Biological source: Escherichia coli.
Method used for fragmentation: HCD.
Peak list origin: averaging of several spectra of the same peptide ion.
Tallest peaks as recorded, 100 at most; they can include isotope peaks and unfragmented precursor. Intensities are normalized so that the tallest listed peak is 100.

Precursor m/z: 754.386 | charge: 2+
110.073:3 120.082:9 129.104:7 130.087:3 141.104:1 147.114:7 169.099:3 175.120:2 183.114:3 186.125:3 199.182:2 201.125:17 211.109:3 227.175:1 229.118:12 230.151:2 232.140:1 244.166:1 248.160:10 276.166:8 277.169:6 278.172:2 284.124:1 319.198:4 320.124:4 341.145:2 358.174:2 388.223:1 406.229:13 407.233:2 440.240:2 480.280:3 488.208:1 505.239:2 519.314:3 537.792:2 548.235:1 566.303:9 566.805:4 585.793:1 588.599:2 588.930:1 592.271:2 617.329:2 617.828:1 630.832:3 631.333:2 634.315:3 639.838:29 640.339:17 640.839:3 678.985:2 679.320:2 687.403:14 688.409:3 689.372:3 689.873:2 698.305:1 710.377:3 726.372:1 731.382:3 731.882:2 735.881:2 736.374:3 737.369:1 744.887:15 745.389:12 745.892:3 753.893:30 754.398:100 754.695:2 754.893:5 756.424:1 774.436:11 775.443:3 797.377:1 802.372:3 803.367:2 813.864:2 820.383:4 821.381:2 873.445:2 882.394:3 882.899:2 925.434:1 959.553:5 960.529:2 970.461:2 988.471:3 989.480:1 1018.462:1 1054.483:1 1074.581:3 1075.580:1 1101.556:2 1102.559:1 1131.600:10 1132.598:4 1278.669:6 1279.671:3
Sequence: EVFGDK(+58.01)SPAISATK (very strong, 99%)
Mods: carboxymethylation on K6
Formula: C66H106N16O24
Calculated monoisotopic mass: 1506.7566 Da
Matched intensity: 26%
Cleavages seen: 9 of 13
Marked peaks: 120.082 Imm-F | 129.104 y1-H2O | 130.087 y1-NH3 | 147.114 y1 | 201.125 a2 | 211.109 b2-H2O | 229.118 b2 | 230.151 y2-H2O | 248.160 y2 | 319.198 y3 | 320.124 internal-FGD | 358.174 b3-H2O | 388.223 y4-H2O | 406.229 y4 | 407.233 y4 isotope | 519.314 y5 | 548.235 b5 | 687.403 y7 | 688.409 y7 isotope | 756.424 y8-H2O | 774.436 y8 | 775.443 y8 isotope | 960.529 y9